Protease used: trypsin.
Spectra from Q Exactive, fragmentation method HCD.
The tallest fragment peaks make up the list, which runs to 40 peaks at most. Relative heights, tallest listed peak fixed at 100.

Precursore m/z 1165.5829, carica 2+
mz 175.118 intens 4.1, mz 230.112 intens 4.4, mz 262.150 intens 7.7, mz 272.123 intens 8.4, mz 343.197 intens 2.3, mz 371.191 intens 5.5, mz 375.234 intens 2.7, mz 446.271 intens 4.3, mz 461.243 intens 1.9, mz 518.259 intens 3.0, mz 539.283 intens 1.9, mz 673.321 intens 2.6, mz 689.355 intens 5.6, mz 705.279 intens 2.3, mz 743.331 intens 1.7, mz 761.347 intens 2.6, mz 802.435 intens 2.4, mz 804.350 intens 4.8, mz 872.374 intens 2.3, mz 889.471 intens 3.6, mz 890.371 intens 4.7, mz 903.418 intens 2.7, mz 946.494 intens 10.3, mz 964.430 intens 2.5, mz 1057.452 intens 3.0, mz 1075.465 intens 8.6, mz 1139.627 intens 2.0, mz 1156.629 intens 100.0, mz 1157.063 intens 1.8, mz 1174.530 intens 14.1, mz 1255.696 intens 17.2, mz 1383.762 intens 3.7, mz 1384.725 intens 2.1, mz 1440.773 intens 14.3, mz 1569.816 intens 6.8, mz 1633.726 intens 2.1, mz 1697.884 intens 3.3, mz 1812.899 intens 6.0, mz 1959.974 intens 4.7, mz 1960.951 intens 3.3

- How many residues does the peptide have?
  Length: 22 residues.

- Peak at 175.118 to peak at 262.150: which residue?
  A difference of 87.032 is observed; it matches serine (S), residue mass 87.032.

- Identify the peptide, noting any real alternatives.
  GDVVFDQEGQVPLGSINEAISR
Probability: 99%
Also possible: n/a

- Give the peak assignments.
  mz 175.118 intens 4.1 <y1>, mz 230.112 intens 4.4 <unknown>, mz 262.150 intens 7.7 <y2>, mz 272.123 intens 8.4 <b3>, mz 343.197 intens 2.3 <a4>, mz 371.191 intens 5.5 <b4>, mz 375.234 intens 2.7 <y3>, mz 446.271 intens 4.3 <y4>, mz 461.243 intens 1.9 <unknown>, mz 518.259 intens 3.0 <b5>, mz 539.283 intens 1.9 <unknown>, mz 673.321 intens 2.6 <unknown>, mz 689.355 intens 5.6 <y6>, mz 705.279 intens 2.3 <unknown>, mz 743.331 intens 1.7 <b7-H2O>, mz 761.347 intens 2.6 <b7>, mz 802.435 intens 2.4 <y7>, mz 804.350 intens 4.8 <unknown>, mz 872.374 intens 2.3 <b8-H2O>, mz 889.471 intens 3.6 <y8>, mz 890.371 intens 4.7 <unknown>, mz 903.418 intens 2.7 <unknown>, mz 946.494 intens 10.3 <y9>, mz 964.430 intens 2.5 <unknown>, mz 1057.452 intens 3.0 <b10-H2O>, mz 1075.465 intens 8.6 <b10>, mz 1139.627 intens 2.0 <unknown>, mz 1156.629 intens 100.0 <y11>, mz 1157.063 intens 1.8 <precursor-NH3++>, mz 1174.530 intens 14.1 <b11>, mz 1255.696 intens 17.2 <y12>, mz 1383.762 intens 3.7 <y13>, mz 1384.725 intens 2.1 <unknown>, mz 1440.773 intens 14.3 <y14>, mz 1569.816 intens 6.8 <y15>, mz 1633.726 intens 2.1 <unknown>, mz 1697.884 intens 3.3 <y16>, mz 1812.899 intens 6.0 <y17>, mz 1959.974 intens 4.7 <y18>, mz 1960.951 intens 3.3 <unknown>

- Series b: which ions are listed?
  b3, b4, b5, b7, b10 and b11.